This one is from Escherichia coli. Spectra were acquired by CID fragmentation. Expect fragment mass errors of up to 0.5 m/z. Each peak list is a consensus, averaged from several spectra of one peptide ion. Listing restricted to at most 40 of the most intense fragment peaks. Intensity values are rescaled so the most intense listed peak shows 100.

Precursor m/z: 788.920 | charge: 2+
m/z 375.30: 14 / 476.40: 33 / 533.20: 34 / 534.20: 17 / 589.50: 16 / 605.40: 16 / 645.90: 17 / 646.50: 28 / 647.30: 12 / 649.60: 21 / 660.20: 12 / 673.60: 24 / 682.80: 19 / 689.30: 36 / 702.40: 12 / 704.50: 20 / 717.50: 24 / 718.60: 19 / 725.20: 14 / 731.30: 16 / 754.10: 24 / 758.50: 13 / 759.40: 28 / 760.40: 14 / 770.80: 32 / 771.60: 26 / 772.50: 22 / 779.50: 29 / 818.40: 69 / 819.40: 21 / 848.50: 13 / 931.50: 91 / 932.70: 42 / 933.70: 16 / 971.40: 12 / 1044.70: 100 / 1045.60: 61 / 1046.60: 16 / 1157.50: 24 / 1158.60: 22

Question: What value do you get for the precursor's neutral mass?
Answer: From (m/z − 1.00728) × 2 we get 1575.825 Da.

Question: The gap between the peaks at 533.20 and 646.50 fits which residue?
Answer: Between the peaks lies a gap of 113.30, matching leucine or isoleucine (L/I), for which the residue mass is 113.08.

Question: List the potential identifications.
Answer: YGAQIIINDITAER, probability 99%

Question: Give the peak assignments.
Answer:
1044.70,y9
931.50,y8
818.40,y7
1045.60,y9 isotope
533.20,b5
476.40,y4
646.50,b6
759.40,b7
1157.50,y10
1158.60,y10 isotope
819.40,y7 isotope
704.50,y6
589.50,y5
760.40,b7 isotope
375.30,y3
971.40,b9-NH3

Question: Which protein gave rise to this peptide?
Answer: 5-keto-D-gluconate 5-reductase (idnO, P0A9P9), residues 32 to 45.